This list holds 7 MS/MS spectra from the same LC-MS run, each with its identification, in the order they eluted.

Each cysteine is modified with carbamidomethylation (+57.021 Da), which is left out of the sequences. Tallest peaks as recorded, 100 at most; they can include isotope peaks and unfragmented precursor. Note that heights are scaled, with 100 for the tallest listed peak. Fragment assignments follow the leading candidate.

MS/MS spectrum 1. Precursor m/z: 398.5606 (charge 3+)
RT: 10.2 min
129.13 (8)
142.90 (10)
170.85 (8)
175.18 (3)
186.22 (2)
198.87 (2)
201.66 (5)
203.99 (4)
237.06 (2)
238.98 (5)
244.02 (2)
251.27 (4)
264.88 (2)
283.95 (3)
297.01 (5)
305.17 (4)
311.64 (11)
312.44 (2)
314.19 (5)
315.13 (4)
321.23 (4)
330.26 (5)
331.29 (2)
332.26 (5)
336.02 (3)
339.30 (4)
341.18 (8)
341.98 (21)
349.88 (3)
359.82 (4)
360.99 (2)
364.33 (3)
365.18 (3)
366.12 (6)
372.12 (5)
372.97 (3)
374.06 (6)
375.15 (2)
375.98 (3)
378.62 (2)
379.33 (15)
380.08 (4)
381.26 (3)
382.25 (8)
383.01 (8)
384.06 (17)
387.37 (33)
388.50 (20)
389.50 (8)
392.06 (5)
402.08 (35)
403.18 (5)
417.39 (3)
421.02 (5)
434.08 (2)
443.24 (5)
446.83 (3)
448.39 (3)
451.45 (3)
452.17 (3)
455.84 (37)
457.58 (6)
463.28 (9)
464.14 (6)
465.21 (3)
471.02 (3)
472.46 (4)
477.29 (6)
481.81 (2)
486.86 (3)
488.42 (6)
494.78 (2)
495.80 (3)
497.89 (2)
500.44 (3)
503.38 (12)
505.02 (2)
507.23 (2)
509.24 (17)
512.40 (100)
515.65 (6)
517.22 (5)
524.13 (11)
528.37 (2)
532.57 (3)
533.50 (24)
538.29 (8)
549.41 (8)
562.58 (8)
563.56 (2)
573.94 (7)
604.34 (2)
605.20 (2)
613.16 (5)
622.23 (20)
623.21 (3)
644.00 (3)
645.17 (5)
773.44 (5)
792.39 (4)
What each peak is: 142.90 is a2 or b3++, 170.85 is b2, 203.99 is y2, 341.98 is y9+++, 384.06 is y4-H2O, 387.37 is y7++, 402.08 is y4, 455.84 is y8++, 503.38 is y9-H2O++, 512.40 is y9++, 517.22 is y5, 524.13 is b10++, 645.17 is y6, 792.39 is b7
What it could be:
#1 GLLHKQDPTGK (confidence 99%)
Theoretical neutral mass: 1192.6564 Da | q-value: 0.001 | Organism: Trichococcus patagoniensis

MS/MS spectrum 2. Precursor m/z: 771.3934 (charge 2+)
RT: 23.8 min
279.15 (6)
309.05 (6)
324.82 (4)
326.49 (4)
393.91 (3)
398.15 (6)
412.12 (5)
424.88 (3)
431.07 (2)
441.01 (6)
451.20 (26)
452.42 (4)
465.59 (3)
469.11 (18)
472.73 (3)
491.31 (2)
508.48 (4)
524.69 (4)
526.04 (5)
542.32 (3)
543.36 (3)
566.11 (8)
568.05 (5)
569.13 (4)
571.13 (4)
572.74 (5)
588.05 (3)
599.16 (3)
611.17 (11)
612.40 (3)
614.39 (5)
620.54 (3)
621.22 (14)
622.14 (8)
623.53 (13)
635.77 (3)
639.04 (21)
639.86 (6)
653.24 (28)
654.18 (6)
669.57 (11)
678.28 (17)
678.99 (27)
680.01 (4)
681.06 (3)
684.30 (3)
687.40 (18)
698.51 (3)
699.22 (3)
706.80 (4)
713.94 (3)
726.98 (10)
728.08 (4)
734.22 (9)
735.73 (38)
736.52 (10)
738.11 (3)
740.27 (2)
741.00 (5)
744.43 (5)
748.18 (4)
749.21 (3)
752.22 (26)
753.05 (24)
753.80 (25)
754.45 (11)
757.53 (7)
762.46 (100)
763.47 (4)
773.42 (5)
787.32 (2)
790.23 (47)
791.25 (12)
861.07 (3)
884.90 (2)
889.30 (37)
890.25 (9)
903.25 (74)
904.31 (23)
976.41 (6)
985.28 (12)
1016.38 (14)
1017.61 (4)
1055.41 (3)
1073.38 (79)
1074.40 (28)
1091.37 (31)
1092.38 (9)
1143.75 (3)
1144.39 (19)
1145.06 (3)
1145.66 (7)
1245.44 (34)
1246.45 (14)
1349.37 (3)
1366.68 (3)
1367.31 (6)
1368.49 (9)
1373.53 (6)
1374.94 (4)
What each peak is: 398.15 is b4, 441.01 is a5, 451.20 is y3 or b5-H2O, 469.11 is b5, 526.04 is b6, 566.11 is y4, 621.22 is b7-H2O, 639.04 is b7, 639.86 is b7 M+1, 653.24 is y5, 654.18 is y5 M+1, 678.28 is y12-H2O++, 687.40 is y12++, 734.22 is b8-H2O, 735.73 is y13++, 752.22 is b8, 762.46 is precursor-H2O++, 790.23 is y6, 791.25 is y6 M+1, 889.30 is b9, 890.25 is b9 M+1, 903.25 is y7, 904.31 is y7 M+1, 976.41 is b10, 1016.38 is y8, 1055.41 is y9-H2O, 1073.38 is y9, 1091.37 is b11, 1092.38 is b11 M+1, 1144.39 is y10, 1245.44 is y11, 1246.45 is y11 M+1, 1373.53 is y12
What it could be:
#1 APQTAGIIHSDFER (confidence 99%)
Theoretical neutral mass: 1540.7634 Da | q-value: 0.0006 | Organism: Trichococcus patagoniensis

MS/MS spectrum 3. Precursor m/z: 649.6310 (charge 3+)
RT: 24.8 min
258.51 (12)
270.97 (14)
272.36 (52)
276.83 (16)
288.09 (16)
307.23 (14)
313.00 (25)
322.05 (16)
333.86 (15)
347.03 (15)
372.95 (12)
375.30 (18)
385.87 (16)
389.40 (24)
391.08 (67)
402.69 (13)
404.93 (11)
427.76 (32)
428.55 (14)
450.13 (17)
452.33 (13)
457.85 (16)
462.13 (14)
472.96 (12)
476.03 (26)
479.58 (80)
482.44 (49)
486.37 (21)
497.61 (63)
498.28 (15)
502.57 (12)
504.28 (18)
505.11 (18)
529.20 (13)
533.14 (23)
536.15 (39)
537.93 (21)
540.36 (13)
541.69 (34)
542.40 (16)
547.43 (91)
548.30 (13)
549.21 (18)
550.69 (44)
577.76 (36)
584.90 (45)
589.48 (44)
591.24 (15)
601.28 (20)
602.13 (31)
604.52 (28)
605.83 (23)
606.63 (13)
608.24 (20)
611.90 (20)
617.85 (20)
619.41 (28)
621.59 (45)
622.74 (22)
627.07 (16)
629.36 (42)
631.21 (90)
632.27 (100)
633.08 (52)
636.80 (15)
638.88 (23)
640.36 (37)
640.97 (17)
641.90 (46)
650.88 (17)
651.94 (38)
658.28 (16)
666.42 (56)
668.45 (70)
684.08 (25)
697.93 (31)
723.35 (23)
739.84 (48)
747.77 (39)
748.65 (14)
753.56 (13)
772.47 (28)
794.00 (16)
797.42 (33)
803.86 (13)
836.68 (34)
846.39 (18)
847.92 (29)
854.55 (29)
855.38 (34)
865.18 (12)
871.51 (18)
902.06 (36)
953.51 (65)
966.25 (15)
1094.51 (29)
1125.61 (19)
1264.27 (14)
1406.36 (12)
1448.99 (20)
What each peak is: 427.76 is y6++, 452.33 is y3, 497.61 is b8++, 541.69 is y8++, 547.43 is b9++, 577.76 is y9++, 640.36 is b10++, 668.45 is y5, 684.08 is b11++, 854.55 is y6, 953.51 is y7
What it could be:
#1 YTRPEM[Oxidation]AEVWSEYNR (confidence 90%)
Theoretical neutral mass: 1945.8629 Da | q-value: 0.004 | Organism: Trichococcus patagoniensis

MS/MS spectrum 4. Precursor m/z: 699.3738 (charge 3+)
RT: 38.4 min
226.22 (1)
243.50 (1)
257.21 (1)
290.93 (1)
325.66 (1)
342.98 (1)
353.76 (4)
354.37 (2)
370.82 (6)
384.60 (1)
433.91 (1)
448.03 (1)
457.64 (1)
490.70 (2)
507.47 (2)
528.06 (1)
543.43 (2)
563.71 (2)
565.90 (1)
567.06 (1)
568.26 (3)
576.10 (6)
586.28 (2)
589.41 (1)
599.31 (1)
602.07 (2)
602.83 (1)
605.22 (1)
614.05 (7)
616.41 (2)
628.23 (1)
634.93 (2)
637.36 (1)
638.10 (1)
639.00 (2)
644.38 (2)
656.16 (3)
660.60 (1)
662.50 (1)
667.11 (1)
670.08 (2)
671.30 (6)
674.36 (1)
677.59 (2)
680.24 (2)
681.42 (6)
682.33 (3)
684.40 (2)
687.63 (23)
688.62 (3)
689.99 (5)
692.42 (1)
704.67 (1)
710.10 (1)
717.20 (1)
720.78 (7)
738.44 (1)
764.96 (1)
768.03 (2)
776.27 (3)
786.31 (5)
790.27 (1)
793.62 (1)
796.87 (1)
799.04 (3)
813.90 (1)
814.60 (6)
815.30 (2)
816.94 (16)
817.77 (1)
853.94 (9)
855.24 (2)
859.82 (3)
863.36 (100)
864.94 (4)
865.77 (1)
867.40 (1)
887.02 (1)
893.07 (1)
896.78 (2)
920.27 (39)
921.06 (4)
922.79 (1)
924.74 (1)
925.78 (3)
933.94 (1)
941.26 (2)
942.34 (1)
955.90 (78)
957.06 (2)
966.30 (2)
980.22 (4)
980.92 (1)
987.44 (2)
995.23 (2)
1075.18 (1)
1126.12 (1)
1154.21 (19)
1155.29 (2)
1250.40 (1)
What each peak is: 656.16 is b7, 671.30 is y11++, 863.36 is y15++, 920.27 is y16++, 955.90 is y17++
What it could be:
#1 GQANPGMVNQLLAQELEKR (confidence 99%)
Theoretical neutral mass: 2095.0844 Da | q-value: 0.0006 | Organism: Trichococcus patagoniensis

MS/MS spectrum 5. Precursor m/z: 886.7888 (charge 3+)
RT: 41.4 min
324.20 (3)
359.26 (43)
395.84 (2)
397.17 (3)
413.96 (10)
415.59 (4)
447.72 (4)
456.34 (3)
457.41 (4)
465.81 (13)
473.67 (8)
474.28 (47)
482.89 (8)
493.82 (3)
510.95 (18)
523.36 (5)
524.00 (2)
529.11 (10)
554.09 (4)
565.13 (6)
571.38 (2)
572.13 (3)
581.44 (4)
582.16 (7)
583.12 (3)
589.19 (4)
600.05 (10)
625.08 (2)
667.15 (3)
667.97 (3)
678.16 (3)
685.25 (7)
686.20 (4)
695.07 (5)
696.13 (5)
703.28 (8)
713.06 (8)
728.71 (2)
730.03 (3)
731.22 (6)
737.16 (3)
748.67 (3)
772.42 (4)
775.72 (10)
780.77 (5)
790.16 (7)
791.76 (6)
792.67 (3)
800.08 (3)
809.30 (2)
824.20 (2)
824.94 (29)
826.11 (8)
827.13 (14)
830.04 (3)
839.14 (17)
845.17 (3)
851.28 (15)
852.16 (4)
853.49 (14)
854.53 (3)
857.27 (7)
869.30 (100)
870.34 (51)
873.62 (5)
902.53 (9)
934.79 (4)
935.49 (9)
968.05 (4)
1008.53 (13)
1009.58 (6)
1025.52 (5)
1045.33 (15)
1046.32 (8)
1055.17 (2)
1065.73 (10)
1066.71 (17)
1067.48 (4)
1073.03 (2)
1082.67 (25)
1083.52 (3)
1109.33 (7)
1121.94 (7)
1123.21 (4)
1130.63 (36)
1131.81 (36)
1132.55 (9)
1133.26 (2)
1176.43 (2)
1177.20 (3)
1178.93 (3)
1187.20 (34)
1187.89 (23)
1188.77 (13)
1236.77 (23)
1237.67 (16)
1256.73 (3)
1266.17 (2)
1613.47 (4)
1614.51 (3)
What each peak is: 772.42 is b7-H2O, 775.72 is y13++, 824.94 is y20+++, 853.49 is y14++, 1008.53 is y16++, 1045.33 is y9, 1046.32 is y9 M+1, 1130.63 is y18++, 1187.20 is y19++, 1236.77 is y20++, 1256.73 is b21++
What it could be:
#1 SVVLEDFYRPEFMPSNEKVLMK (confidence 99%)
Theoretical neutral mass: 2657.3233 Da | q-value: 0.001 | Organism: Trichococcus patagoniensis

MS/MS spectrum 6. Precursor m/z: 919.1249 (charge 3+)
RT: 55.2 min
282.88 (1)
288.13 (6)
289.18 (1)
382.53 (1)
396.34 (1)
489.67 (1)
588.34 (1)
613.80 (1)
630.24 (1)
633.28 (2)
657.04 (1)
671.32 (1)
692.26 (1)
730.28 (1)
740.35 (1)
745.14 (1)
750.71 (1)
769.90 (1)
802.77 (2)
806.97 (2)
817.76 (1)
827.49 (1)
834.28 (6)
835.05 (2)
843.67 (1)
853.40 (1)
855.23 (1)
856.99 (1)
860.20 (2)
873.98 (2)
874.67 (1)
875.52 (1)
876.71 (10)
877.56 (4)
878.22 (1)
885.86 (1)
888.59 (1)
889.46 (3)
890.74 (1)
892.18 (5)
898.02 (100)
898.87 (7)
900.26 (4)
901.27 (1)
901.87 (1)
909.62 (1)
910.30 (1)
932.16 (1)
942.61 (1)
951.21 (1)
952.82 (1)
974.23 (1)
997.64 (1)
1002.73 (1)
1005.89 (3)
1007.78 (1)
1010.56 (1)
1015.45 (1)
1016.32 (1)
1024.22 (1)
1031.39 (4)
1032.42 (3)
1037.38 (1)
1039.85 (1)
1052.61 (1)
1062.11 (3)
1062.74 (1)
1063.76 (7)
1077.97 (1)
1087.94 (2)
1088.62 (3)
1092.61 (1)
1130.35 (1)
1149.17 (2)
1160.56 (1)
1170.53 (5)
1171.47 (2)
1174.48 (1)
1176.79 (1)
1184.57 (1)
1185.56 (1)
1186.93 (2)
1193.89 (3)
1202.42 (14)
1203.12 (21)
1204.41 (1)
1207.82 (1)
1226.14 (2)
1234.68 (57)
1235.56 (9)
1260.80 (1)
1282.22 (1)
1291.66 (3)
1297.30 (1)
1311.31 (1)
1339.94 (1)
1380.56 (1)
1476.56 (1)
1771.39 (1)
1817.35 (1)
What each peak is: 288.13 is y2, 834.28 is y13++, 876.71 is b14++, 892.18 is y14++, 1005.89 is b16++, 1062.11 is y17++, 1063.76 is b17++, 1088.62 is b9, 1170.53 is y19++, 1234.68 is b20++
What it could be:
#1 M[Oxidation]LRTDNILDTIRM[Oxidation]FEEDNLDIR (confidence 90%)
Theoretical neutral mass: 2754.3317 Da | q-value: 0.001 | Organism: Trichococcus patagoniensis

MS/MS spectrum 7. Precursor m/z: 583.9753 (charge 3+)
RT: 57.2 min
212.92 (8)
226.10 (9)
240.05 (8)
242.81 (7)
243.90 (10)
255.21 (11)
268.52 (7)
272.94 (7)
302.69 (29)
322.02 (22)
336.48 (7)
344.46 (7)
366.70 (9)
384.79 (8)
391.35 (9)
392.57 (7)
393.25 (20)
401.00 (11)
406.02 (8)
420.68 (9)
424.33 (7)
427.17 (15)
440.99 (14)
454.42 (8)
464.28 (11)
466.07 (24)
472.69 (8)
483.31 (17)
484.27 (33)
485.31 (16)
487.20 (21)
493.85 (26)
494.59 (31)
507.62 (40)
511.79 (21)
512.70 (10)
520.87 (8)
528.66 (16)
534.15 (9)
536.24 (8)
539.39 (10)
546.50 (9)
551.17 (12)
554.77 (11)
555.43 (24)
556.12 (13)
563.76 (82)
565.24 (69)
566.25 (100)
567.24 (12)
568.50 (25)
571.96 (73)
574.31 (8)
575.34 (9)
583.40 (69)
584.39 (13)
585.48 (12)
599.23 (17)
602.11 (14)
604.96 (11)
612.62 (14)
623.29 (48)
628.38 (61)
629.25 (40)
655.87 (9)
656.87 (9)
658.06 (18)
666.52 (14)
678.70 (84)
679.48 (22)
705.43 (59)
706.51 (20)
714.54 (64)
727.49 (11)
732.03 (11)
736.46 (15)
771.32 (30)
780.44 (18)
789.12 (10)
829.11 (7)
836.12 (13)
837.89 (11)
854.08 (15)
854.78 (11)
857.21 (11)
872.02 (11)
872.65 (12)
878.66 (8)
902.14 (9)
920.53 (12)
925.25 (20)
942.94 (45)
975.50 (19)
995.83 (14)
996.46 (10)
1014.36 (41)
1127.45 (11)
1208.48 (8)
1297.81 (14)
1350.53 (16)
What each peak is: 322.02 is y2, 393.25 is y3, 472.69 is b9++, 507.62 is b10++, 555.43 is b11-H2O++, 623.29 is y5, 658.06 is b6, 714.54 is b14++, 736.46 is y6, 771.32 is b7, 1014.36 is b10, 1127.45 is b11, 1350.53 is y12
What it could be:
#1 ATNLEELTAAIETAFR (confidence 99%)
Theoretical neutral mass: 1748.8945 Da | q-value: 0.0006 | Organism: Trichococcus patagoniensis

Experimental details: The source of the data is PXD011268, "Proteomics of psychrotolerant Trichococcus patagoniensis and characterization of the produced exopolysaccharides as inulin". The sample comes from Trichococcus patagoniensis. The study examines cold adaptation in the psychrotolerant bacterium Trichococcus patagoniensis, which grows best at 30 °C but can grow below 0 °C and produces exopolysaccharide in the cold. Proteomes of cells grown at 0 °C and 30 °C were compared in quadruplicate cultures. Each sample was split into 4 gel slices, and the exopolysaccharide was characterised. Cells lysed by French press; 40 µg protein run briefly on SDS gel, Coomassie stained, reduced and carbamidomethylated, cut into 4 slices, in-gel trypsin digestion; nanoLC–LTQ-Orbitrap XL MS/MS. The sample: strain: DSM 18806T; material: cells; treatment: growth at 0 °C; extract: French press lysate, in-gel tryptic digest; fraction: gel slice c. Proteolytic enzyme: trypsin. MS2 fragmentation method: CID. Fragment m/z values are accurate only to about 0.5.